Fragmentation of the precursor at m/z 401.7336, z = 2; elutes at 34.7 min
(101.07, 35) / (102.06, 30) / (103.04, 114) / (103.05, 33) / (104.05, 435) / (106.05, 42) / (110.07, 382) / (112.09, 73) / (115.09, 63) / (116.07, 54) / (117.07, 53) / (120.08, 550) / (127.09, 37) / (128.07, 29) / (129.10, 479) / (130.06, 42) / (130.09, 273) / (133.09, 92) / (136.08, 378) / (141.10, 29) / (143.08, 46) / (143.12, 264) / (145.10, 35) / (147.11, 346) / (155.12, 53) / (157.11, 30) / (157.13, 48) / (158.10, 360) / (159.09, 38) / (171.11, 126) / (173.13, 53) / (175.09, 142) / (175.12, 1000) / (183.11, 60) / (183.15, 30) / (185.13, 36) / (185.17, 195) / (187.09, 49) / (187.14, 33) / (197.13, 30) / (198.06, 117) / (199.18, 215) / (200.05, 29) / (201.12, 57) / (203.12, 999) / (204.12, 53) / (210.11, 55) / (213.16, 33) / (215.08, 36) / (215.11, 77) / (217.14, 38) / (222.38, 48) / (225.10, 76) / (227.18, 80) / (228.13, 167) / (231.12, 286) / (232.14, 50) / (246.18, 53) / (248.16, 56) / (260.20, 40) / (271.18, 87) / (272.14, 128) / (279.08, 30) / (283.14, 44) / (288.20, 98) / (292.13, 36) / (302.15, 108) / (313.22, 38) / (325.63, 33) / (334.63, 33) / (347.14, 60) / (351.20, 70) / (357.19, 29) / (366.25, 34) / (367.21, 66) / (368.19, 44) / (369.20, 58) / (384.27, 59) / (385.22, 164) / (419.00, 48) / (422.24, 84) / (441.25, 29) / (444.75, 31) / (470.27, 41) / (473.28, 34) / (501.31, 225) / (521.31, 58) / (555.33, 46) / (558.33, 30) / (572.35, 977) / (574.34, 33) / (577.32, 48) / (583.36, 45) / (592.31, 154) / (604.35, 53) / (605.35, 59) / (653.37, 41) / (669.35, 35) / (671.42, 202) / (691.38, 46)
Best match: MVAVLGGR
Confidence: 95%
Chemical formula: C34H63N11O9S; Theoretical neutral mass: 801.4531 Da; Explained intensity: 40%; Taxon: Homo sapiens; Order taken from the database: V4-G6
Fragment ions:
| m/z | ion |
|---|---|
| 175.12 | y1+ |
| 203.12 | a2+ |
| 572.35 | y6+ |
| 104.05 | Imm-M |
| 231.12 | b2+ |
| 501.31 | y5+ |
| 671.42 | y7+ |
| 228.13 | LGG internal |
| 385.22 | y4-NH3+ |
| 272.14 | y3-NH3+ |
| 302.15 | b3+ |
| 215.11 | y2-NH3+ |
| 112.09 | Imm-R-NH3 |
| 232.14 | y2+ |
| 157.11 | y1-H2O+ |

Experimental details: The sample originates from Homo sapiens. Conditions of this sample: material: liver tissue; method: LC-MS/MS, Q Exactive HF. The sample was digested using trypsin. Frag. method: HCD.